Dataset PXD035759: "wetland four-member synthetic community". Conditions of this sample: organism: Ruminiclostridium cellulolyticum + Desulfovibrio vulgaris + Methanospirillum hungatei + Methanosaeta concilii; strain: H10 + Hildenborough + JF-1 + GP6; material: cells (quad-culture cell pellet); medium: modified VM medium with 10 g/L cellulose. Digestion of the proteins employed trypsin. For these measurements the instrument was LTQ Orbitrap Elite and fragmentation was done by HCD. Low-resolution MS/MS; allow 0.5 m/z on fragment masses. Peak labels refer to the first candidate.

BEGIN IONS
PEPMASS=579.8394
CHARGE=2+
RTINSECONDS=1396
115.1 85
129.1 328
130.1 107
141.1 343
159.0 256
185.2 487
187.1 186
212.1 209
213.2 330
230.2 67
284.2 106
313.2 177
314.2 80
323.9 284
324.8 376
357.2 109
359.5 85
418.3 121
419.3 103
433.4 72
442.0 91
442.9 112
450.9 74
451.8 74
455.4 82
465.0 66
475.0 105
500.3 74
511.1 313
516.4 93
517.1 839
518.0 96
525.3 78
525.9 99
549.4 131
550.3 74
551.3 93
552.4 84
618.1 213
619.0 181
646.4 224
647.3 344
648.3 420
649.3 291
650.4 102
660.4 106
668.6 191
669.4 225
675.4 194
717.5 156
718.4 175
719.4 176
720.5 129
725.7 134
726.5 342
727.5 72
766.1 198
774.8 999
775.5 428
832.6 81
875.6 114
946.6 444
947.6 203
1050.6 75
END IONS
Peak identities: 517.1 = y_4, 618.1 = y_5, 675.4 = y_6, 774.8 = y_7, 875.6 = y_8, 946.6 = y_9, 213.2 = b_2, 284.2 = b_3, 129.1 = y_1-H2O, 500.3 = y_4-NH3, 465.0 = y_9-H2O 2+, 185.2 = a_2, 357.2 = a_4, 518.0 = y_4 13C, 947.6 = y_9 13C
Call: LVATVGTLEQK
Estimated confidence: very strong, 99%
Modified residues: none
Formula: C51H91N13O17
Theoretical neutral mass: 1157.6656 Da
Precursor error: -1.2 ppm
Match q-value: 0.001
Species: Ruminiclostridium cellulolyticum
Precursor neutral mass: 1157.664 Da